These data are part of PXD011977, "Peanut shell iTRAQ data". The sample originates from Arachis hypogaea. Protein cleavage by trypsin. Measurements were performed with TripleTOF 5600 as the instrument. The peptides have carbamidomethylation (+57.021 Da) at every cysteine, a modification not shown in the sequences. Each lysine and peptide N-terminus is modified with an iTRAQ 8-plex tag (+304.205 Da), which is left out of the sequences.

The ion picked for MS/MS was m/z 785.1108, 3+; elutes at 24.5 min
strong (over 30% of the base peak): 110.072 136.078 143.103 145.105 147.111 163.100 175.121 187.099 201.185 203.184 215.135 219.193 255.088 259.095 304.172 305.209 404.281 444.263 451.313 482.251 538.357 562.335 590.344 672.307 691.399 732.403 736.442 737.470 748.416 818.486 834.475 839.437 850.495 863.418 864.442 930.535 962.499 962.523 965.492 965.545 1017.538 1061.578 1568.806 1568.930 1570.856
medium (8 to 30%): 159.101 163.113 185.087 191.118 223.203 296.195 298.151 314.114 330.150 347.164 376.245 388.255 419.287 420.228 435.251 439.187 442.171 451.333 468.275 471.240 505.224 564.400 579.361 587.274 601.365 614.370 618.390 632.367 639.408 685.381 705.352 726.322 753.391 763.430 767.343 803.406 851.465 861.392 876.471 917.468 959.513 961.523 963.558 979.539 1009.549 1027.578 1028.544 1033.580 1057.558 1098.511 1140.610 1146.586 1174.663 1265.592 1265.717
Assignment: VGETGN[+0.9840]VVLTIDNPTSK
Chance of being right: 95%
Modifications: deamidation on N6 | Calculated monoisotopic mass: 2352.2998 Da | Bonds covered: 12 of 16 | From protein: Patellin-3 (Ahy_A03g012295, A0A445DT01) | Taxon: Arachis hypogaea | Observed mass: 2352.311 Da | Order not shown by the fragments: G2-E3, N6-V7, T10-D12
Peak identities:
b8 1061.578
y1 451.313
y4 736.442
b7 962.499
b1 404.281
b5 748.416
y2 538.357
y5 850.495
b3 590.344
b4 691.399
y3 639.408
a8 1033.580
b9 1174.663